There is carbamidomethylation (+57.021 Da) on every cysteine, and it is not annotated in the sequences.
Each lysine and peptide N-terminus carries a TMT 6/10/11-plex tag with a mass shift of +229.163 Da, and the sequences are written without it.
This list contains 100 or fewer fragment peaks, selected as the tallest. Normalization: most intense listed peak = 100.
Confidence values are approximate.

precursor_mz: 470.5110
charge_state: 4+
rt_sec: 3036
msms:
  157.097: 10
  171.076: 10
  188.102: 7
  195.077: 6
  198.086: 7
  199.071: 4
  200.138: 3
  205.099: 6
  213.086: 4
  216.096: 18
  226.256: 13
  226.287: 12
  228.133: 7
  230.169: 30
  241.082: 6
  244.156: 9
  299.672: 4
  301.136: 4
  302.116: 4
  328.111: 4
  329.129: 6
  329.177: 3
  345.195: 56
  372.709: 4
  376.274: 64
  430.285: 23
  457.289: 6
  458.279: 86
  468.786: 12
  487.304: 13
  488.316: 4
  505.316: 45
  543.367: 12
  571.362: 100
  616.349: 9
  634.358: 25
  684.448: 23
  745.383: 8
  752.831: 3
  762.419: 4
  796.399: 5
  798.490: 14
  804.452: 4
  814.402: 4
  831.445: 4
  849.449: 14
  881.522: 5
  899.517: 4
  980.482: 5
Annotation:
188.102: internal NT-CO
198.086: internal NT-H2O
200.138: internal LN-CO
216.096: internal NT
228.133: internal LN
230.169: intact tag
244.156: y2-H2O 2+
345.195: b1
372.709: y4-H2O 2+
376.274: y1
430.285: a2
458.279: b2
487.304: y2-H2O
505.316: y2
543.367: a3
571.362: b3
616.349: y3-H2O
634.358: y3
684.448: b4
745.383: y4-NH3
762.419: y4
798.490: b5
831.445: y5-H2O
849.449: y5
881.522: b6-H2O
980.482: y6
Putative peptide: DLLLNTMSQEEK (prob. 99%)
Formula: C75[13C]8H141N17[15N]2O27S; Share of listed intensity explained: 81%; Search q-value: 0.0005; Protein match: DNA-dependent protein kinase catalytic subunit (PRKDC, P78527); Observed mass: 1878.015 Da; Order taken from the database: none

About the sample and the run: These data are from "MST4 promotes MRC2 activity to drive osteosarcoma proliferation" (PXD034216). Species of origin: Homo sapiens. Sample conditions: strain: SaOS-2; material: osteosarcoma cells; tmt mix: MST4 overexpression and empty vector control, three replicates each. The digesting enzyme was trypsin. Note that the data were acquired on Orbitrap Fusion with HCD fragmentation.